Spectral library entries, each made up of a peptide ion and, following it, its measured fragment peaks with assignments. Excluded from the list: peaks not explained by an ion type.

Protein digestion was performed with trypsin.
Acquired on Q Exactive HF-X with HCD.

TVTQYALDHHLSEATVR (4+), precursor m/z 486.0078
  173.131|100.0 <a2>
  756.393|39.5 <y13 2+>
  230.117|28.0 <internal TQ>
  201.126|22.8 <b2>
  525.285|20.8 <y9 2+>
  662.355|20.1 <y6>
  775.441|18.3 <y7>
  674.861|17.3 <y12 2+>
  136.078|17.1 <Y immonium>
  110.073|15.3 <H immonium>
  912.501|13.7 <y8>
  175.121|13.4 <y1>
  101.073|11.9 <Q immonium>
  639.341|11.9 <y11 2+>
  446.279|10.6 <y4>
  456.754|10.4 <y8 2+>
  582.801|8.0 <y10 2+>
  575.317|7.9 <y5>
  375.240|7.0 <y3>
  747.390|6.1 <y13-H2O 2+>
  811.912|5.6 <y14-NH3 2+>
  630.340|5.3 <y11-H2O 2+>
  212.106|4.2 <internal TQ-H2O>
  183.115|3.8 <b2-H2O>
  393.183|3.7 <internal TQY>
  275.129|3.7 <internal HH>
  102.057|3.3 <E immonium>
  235.109|3.3 <internal YA>
  274.190|3.2 <y2>
  251.155|3.2 <internal HL>
  665.859|3.0 <y12-H2O 2+>
  412.225|2.9 <b4-H2O>
  253.097|2.9 <internal DH>
Estimated probability: 0.99

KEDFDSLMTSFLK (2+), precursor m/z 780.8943
  129.104|100.0 <y1-H2O>
  147.115|43.1 <y1>
  120.083|37.3 <F immonium>
  1303.642|36.0 <y11>
  1432.688|30.0 <y12>
  240.137|29.3 <b2-H2O>
  260.200|28.8 <y2>
  772.384|27.8 <precursor-NH3 2+>
  926.518|25.8 <y8>
  373.177|21.9 <b3>
  1188.612|19.5 <y10>
  1041.540|19.4 <y9>
  595.354|17.5 <y5>
  635.275|17.1 <b5>
  726.396|17.1 <y6>
  130.088|16.6 <y1-NH3>
  494.304|14.4 <y4>
  771.890|12.4 <precursor-H2O 2+>
  407.271|12.0 <y3>
  1301.582|11.5 <b11>
  1414.664|10.5 <b12>
  258.148|10.2 <b2>
  835.394|9.5 <b7>
  101.109|8.6 <a1>
  839.485|8.6 <y7>
  568.757|7.6 <b10-H2O 2+>
  1154.512|7.5 <b10>
  1136.509|6.9 <b10-H2O>
  966.433|6.6 <b8>
  1283.571|6.3 <b11-H2O>
  520.242|6.3 <b4>
  241.122|5.5 <b2-NH3>
  356.151|5.4 <b3-NH3>
  355.165|5.1 <b3-H2O>
  104.054|4.8 <M immonium>
  618.253|4.2 <b5-NH3>
  1067.485|4.1 <b9>
  525.241|4.1 <b9-H2O 2+>
  242.190|3.9 <y2-H2O>
  235.111|3.8 <internal SF>
Estimated probability: 0.99

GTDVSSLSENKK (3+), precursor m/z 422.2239
  129.104|100.0 <y1-H2O>
  147.115|67.3 <y1>
  130.088|44.0 <y1-NH3>
  131.083|28.4 <a2>
  159.079|25.6 <b2>
  446.746|25.6 <y8 2+>
  892.490|24.4 <y8>
  605.334|23.8 <y5>
  595.312|18.9 <y11-H2O 2+>
  553.797|18.9 <y10 2+>
  141.068|13.9 <b2-H2O>
  102.057|12.7 <E immonium>
  550.764|11.8 <b11-H2O 2+>
  718.413|10.6 <y6>
  805.449|9.5 <y7>
Estimated probability: 0.99

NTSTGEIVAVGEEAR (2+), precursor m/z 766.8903
  830.452|100.0 <y8>
  731.379|81.5 <y7>
  216.101|71.4 <b2>
  1129.600|50.6 <y11>
  943.526|46.0 <y9>
  660.338|36.6 <y6>
  1230.654|34.0 <y12>
  188.105|29.9 <a2>
  1317.672|27.6 <y13>
Estimated probability: 0.99

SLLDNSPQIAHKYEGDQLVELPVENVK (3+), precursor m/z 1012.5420
  685.398|100.0 <y6>
  201.126|72.2 <b2>
  173.131|70.9 <a2>
  927.527|59.2 <y8>
  1026.598|57.3 <y9>
  1203.658|49.5 <y21 2+>
  798.482|34.0 <y7>
  946.169|24.9 <y25 3+ 13C>
  630.321|20.6 <b6>
  1361.707|19.4 <y24 2+>
  884.942|19.1 <b16 2+>
  1247.175|19.0 <y22 2+>
  1176.122|18.4 <b21 2+>
  1139.695|18.4 <y10>
  1005.519|18.3 <b18 2+>
  1119.573|17.9 <b20 2+>
  999.037|17.4 <y17 2+>
  360.230|17.0 <y3>
  489.278|14.1 <y4>
  440.220|13.7 <internal PVEN>
  429.241|13.7 <b4>
  314.212|13.7 <b3>
  1055.053|13.1 <b19 2+>
  945.836|13.1 <y25 3+>
  147.115|13.0 <y1>
  1267.742|12.5 <y11>
  948.976|12.5 <b17 2+>
  1304.191|11.4 <y23 2+>
Estimated probability: 0.99

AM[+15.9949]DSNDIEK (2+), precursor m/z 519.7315
  820.380|100.0 <y7>
  487.731|41.1 <precursor-CH4SO 2+>
  705.349|26.7 <y6>
  155.084|23.9 <b2-CH4SO>
  147.115|23.6 <y1>
  129.104|22.9 <y1-H2O>
  219.083|21.7 <b2>
  276.158|16.3 <y2>
  258.148|15.1 <y2-H2O>
  130.088|13.8 <y1-NH3>
  618.315|12.3 <y5>
  389.245|11.8 <y3>
  432.141|10.2 <internal DSND>
  487.252|7.5 <y4-NH3>
  102.057|7.4 <E immonium>
Estimated probability: 0.99